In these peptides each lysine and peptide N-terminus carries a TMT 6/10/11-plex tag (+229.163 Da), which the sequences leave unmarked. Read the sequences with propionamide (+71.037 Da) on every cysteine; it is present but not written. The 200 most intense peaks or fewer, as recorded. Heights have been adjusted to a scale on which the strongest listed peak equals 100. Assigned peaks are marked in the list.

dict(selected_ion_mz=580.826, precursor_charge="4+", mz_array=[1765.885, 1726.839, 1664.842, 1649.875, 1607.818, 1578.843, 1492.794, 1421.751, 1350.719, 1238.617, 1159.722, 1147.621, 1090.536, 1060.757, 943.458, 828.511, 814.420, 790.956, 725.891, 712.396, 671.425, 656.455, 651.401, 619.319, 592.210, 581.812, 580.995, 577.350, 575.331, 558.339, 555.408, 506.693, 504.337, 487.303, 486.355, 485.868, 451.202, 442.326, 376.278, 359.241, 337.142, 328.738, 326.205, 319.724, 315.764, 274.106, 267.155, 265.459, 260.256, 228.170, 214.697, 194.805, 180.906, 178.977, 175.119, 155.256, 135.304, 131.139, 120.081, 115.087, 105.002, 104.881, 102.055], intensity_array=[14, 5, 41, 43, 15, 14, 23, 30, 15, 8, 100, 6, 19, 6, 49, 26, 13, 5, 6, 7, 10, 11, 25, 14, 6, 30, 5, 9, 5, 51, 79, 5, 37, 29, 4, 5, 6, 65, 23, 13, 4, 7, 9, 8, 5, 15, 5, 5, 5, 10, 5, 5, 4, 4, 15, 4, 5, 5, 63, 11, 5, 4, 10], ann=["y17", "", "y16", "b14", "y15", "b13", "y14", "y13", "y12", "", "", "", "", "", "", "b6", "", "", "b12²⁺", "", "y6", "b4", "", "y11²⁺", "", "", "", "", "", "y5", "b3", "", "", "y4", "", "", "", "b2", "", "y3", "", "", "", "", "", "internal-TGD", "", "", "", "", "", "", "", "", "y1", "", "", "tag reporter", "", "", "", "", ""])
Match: IVITGDAALDHDQALAQAIR (high)
Modified residues: only the fixed ones | Chemical formula: C98[13C]4H171N28[15N]O32 | Explained intensity: 49% | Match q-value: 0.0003 | From protein: Band 4.1-like protein 2 (Epb41l2, O70318) | Residues: 941-960 | Species: Mus musculus | Measured neutral mass: 2319.275 Da | Residues whose order the peaks leave open: I1-V2, D10-D12, A18-I19

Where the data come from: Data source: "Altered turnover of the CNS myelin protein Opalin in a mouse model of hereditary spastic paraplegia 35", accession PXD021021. Source organism: Mus musculus. Sample conditions: material: brain myelin; mixed conditions: wild type and FA2H knockout at 6, 13 and 17 months. Protease: trypsin. MS used: LTQ Orbitrap Velos. Fragments with a clear isotope pattern were recalculated as singly charged ions.